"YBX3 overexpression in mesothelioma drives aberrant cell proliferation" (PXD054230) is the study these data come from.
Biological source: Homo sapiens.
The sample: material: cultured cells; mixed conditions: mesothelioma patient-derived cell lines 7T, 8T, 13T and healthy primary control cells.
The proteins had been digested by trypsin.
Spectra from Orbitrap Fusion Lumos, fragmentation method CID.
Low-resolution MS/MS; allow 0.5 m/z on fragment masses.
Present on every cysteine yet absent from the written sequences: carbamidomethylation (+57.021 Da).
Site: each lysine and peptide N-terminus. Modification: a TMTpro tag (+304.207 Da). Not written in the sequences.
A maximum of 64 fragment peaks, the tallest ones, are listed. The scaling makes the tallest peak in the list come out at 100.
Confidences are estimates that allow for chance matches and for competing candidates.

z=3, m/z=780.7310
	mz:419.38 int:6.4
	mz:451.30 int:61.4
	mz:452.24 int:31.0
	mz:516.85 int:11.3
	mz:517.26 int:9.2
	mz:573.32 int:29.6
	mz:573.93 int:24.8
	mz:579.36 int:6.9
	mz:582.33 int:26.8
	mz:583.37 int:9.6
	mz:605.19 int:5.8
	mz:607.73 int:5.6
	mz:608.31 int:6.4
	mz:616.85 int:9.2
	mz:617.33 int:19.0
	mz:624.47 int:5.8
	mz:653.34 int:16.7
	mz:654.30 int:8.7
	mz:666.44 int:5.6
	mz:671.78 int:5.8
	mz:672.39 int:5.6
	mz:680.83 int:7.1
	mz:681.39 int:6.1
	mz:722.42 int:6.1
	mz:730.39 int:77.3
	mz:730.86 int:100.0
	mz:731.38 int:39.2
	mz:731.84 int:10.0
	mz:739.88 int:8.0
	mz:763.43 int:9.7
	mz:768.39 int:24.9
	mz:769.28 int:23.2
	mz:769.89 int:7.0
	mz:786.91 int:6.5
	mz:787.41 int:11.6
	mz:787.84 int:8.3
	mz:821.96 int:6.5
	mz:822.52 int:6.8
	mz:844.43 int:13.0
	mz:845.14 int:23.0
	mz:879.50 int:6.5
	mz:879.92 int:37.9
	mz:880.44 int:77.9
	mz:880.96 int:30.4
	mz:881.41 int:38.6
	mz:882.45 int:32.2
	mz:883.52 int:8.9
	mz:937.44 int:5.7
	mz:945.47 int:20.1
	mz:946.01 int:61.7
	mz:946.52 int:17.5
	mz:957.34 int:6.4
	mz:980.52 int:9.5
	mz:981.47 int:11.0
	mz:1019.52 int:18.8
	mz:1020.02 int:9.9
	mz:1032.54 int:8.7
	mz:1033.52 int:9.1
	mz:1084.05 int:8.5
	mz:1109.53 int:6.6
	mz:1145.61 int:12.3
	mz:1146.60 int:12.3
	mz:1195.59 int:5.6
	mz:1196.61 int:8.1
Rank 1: NLDQEQLSQVLDAMFER
Confidence: very likely
Modified residues: only the fixed ones
Formula: C94[13C]7H163N25[15N]2O34S
Calculated monoisotopic mass: 2339.1752 Da
Matched intensity: 40%
Protein's organism: Homo sapiens
Peaks accounted for:
* 419.38 = b1
* 451.30 = y3
* 582.33 = y4
* 583.37 = y4 isotope
* 616.85 = b8^2
* 653.34 = y5
* 654.30 = y5 isotope
* 680.83 = b9^2
* 730.86 = b10^2
* 768.39 = y6
* 787.41 = b11^2
* 844.43 = b12^2
* 880.44 = b13^2
* 881.41 = y7
* 945.47 = b14^2
* 980.52 = y8
* 1032.54 = b6
* 1145.61 = b7
* 1195.59 = y10